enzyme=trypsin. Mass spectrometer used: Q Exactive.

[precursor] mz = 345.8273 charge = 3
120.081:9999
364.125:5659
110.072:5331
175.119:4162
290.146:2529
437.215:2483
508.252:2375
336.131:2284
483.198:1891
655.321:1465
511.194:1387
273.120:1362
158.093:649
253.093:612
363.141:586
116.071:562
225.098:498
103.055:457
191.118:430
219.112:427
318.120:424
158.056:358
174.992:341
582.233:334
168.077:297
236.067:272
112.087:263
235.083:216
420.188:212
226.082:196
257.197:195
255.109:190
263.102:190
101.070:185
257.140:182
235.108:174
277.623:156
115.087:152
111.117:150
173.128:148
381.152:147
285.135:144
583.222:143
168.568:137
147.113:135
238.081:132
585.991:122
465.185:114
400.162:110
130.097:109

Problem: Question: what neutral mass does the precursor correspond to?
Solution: The calculation (m/z − 1.00728) × 3 returns 1034.460 Da.

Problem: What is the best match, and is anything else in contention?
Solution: {"QDHFAFDR": 0.99}

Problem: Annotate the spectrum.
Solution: 101.070 a1 | 110.072 immonium H | 112.087 immonium R-NH3 | 120.081 immonium F | 158.093 y1-NH3 | 175.119 y1 | 219.112 y3 2+ | 225.098 int(DH-CO) | 226.082 b2-H2O | 235.108 int(FD-CO) | 253.093 int(DH) | 257.140 int(HF-CO) | 263.102 int(FD) | 273.120 y2-NH3 | 285.135 int(HF) | 290.146 y2 | 363.141 b3-H2O | 364.125 b3-NH3 | 381.152 b3 | 400.162 int(DHF) | 420.188 y3-NH3 | 437.215 y3 | 508.252 y4 | 511.194 b4-NH3 | 582.233 b5-NH3 | 655.321 y5

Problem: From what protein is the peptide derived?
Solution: Probable ATP-binding protein YbiT (TPE_1944, S6A0Y1, Treponema pedis), residues 71 to 78.

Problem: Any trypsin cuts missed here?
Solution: Zero.

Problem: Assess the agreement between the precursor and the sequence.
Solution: The theoretical m/z is 345.8263, which gives an error of +3.0 ppm.

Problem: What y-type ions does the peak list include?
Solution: y1, y2, y3, y4 and y5.